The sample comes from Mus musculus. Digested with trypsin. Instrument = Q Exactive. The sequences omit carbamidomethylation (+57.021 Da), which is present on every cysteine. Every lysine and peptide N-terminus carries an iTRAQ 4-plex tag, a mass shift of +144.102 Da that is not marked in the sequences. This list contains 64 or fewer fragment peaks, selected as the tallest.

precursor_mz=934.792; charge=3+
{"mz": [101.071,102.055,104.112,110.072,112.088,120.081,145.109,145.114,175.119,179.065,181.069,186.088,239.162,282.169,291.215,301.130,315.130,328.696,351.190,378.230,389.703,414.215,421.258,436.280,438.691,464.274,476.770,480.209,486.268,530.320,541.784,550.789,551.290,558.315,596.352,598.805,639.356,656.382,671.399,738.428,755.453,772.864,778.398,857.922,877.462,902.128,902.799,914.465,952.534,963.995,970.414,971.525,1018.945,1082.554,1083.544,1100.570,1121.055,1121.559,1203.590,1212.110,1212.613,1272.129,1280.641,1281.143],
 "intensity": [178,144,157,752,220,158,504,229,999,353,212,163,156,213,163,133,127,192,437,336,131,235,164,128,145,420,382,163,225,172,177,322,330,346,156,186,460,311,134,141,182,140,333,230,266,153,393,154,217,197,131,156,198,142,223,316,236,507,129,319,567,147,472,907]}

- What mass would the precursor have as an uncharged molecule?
  2801.354 Da, calculated as (m/z − 1.00728) × 3.

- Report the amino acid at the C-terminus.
  R = arginine.

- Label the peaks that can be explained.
  - y(1), 175.119
- y(5), 656.382
- y(5) 2+, 328.696
- y(6), 755.453
- y(6) 2+, 378.230
- y(8), 971.525
- y(8) 2+, 486.268
- y(9), 1100.570
- y(9) 2+, 550.789
- y(14) 2+, 772.864
- y(16) 2+, 857.922
- y(17) 2+, 914.465
- y(18) 2+, 963.995
- y(21) 2+, 1121.055
- b(1), 282.169
- b(6) 2+, 438.691
- y(5)-NH3, 639.356
- y(6)-NH3, 738.428
- y(9)-H2O, 1082.554
- y(9)-NH3, 1083.544
- y(9)-H2O 2+, 541.784
- y(23)-H3PO4 2+, 1212.110
- b(2)-H3PO4, 351.190
- b(3)-H3PO4, 464.274
- b(6)-H3PO4, 778.398
- b(6)-H3PO4 2+, 389.703
- b(7)-H3PO4, 877.462
- parent-H3PO4 3+, 902.128
- internal GQ, 186.088
- internal GQE, 315.130
- Q immonium, 101.071
- E immonium, 102.055
- H immonium, 110.072
- R-NH3 immonium, 112.088
- whole tag, 145.109
- y(9) 2+ isotope, 551.290
- y(21) 2+ isotope, 1121.559
- y(23)-H3PO4 2+ isotope, 1212.613

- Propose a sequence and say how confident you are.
  HS(ph)LGQEVIGIGGSQDESEVPVRER [0.99]

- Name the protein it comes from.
  182 kDa tankyrase-1-binding protein (Tnks1bp1, P58871), residues 795 to 818.

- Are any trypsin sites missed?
  It contains 1, located after R22.

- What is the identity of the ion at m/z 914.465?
  At m/z 914.465 the ion is y(17) 2+, which denotes the last 17 residues (IGIGGSQDESEVPVRER), charge 2+.

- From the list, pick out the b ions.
  b1 and b6.